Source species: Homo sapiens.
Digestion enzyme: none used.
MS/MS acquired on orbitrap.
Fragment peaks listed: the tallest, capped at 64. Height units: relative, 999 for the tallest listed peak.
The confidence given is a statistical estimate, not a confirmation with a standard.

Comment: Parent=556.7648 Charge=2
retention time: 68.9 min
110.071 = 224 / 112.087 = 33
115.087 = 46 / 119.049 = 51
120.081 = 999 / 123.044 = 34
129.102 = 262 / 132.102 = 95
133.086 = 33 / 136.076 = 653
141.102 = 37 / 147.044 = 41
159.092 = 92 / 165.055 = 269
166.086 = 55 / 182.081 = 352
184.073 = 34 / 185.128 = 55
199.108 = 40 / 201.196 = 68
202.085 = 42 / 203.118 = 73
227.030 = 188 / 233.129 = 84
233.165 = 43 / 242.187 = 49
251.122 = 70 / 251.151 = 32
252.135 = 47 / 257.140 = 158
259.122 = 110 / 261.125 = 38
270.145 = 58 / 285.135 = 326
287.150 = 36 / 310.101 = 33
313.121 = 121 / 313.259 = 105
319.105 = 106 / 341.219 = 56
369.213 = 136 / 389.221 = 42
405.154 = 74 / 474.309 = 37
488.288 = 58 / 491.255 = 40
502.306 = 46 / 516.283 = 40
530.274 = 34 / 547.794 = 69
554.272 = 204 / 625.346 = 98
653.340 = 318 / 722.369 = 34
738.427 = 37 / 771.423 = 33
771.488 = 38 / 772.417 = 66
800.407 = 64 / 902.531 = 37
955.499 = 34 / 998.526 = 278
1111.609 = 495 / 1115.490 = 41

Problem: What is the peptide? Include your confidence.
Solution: HFPTAVFMY (confidence 0.99)

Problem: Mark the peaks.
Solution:
F immonium 120.081
Y immonium 136.076
y(1) 182.081
b(2) 285.135
b(6) 653.340
H immonium 110.071
b(5) 554.272
a(2) 257.140
internal PTAV 369.213
y(2) 313.121
a(6) 625.346
a(7) 772.417
b(7) 800.407
internal PTA 270.145
internal PTA-H2O 252.135
internal PT 199.108
internal PTAVF 516.283

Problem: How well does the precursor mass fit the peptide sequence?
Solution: Theoretical m/z 556.7653; mass error -0.9 ppm.

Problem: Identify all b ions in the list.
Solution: b2, b5, b6 and b7.

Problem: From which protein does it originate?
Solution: Mitochondrial inner membrane protein OXA1L (OXA1L, Q15070), residues 310 to 318.